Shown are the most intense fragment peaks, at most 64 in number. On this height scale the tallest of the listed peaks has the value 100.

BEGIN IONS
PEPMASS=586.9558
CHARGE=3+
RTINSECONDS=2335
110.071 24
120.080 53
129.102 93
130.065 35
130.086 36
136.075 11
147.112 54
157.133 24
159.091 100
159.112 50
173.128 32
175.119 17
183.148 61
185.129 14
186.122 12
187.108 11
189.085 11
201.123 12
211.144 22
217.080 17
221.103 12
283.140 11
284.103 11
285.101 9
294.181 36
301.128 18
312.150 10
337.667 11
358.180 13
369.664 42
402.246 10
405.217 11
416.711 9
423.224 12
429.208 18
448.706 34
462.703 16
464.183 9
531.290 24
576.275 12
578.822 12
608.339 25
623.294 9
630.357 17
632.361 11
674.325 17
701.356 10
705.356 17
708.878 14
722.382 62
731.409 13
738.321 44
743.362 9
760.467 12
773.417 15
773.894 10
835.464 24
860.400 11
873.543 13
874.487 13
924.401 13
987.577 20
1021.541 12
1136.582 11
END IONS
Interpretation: PIM[+15.9949]HQDWLNGKEFK (confident)
Formula: C80H119N21O22S; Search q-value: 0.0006; Measured neutral mass: 1757.846 Da; Peptide ends: one end was not made by the enzyme; Order taken from the database: P1-I2, H4-Q5, G10-K11
Assignments: 110.071 (imm. H), 120.080 (imm. F), 129.102 (y1-H2O), 130.086 (y1-NH3), 147.112 (y1), 159.091 (imm. W), 183.148 (a2), 186.122 (int GK), 211.144 (b2), 285.101 (int M[+15.9949]H), 294.181 (y2), 312.150 (b5(2+)), 358.180 (b3), 369.664 (b6(2+)), 405.217 (y3-H2O), 423.224 (y3), 429.208 (int NGKE), 462.703 (b7(2+)), 608.339 (y5), 623.294 (b5), 674.325 (b6-CH4SO), 705.356 (y6-NH3), 722.382 (y6), 738.321 (b6), 835.464 (y7), 860.400 (b7-CH4SO), 924.401 (b7), 1021.541 (y8), 1136.582 (y9)

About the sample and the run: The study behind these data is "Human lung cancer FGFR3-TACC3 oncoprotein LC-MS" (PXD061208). The sample comes from Homo sapiens. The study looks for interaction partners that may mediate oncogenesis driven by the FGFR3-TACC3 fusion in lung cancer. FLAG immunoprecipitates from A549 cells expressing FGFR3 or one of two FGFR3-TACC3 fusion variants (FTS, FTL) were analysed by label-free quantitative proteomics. The sample: strain: A549; material: cell lysate immunoprecipitate; genotype: FGFR3 overexpression; extract: anti-FLAG immunoprecipitation. The digest was prepared with trypsin. Fragment spectra were generated by HCD and measured on Orbitrap Exploris 480.